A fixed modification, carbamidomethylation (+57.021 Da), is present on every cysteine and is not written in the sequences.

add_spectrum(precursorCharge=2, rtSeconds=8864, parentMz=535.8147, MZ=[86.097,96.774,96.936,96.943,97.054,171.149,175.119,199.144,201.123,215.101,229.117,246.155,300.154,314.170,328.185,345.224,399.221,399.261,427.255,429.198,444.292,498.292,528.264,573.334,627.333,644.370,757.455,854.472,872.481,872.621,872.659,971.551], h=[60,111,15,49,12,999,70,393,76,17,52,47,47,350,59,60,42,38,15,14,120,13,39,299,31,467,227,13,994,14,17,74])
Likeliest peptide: VVDLAEVVAR (99%)
Error: +1.6 ppm
Share of listed intensity explained: 95%
Backbone bonds with an ion: 9 of 9
What each peak is: imm. L/I at 86.097; a2 at 171.149; y1 at 175.119; b2 at 199.144; int. DL-CO at 201.123; int. VD at 215.101; int. DL at 229.117; y2 at 246.155; int. DLA at 300.154; b3 at 314.170; int. VDL at 328.185; y3 at 345.224; int. VDLA at 399.221; a4 at 399.261; b4 at 427.255; int. DLAE at 429.198; y4 at 444.292; b5 at 498.292; y5 at 573.334; b6 at 627.333; y6 at 644.370; y7 at 757.455; y8-H2O at 854.472; y8 at 872.481; y9 at 971.551

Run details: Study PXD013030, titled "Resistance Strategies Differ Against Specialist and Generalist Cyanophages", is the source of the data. The sample was digested using trypsin. MS/MS on Q Exactive, fragmentation by HCD.